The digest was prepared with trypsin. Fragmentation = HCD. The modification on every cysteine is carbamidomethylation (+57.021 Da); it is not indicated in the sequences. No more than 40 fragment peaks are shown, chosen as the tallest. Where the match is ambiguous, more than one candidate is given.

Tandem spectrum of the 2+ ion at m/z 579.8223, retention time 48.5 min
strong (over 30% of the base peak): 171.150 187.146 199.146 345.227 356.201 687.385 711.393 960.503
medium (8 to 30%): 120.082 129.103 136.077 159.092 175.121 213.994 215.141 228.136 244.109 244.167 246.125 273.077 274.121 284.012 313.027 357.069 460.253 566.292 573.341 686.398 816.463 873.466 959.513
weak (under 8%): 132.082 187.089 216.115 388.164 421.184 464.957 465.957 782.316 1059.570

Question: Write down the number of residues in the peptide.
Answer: It has 10 residues.

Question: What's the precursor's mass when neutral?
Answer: First m/z − 1.00728, then × 2: 1157.630 Da.

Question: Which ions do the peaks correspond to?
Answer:
y1 +R	175.121
y3 +GI	345.227
y4 +N[Deamidated]	460.253
y5 +I	573.341
y6 +N	687.385
y7 +W	873.466
y8 +S	960.503
y9 +V	1059.570
b2 +VV	199.146
a2	171.150
internal-NI	228.136
internal-SW-CO	246.125
internal-SW	274.121
internal-SWN	388.164
immonium W	159.092

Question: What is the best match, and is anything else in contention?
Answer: VVSWNIN[Deamidated]GIR (confident, 99%)

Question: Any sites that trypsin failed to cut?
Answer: The peptide contains none.

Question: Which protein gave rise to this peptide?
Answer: DNA-(apurinic or apyrimidinic site) endonuclease 2 (APEX2, Q9UBZ4), residues 4 to 13.

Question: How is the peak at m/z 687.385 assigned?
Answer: Peak at m/z 687.385, assigned y6: the last 6 residues (NINGIR), charge 1+.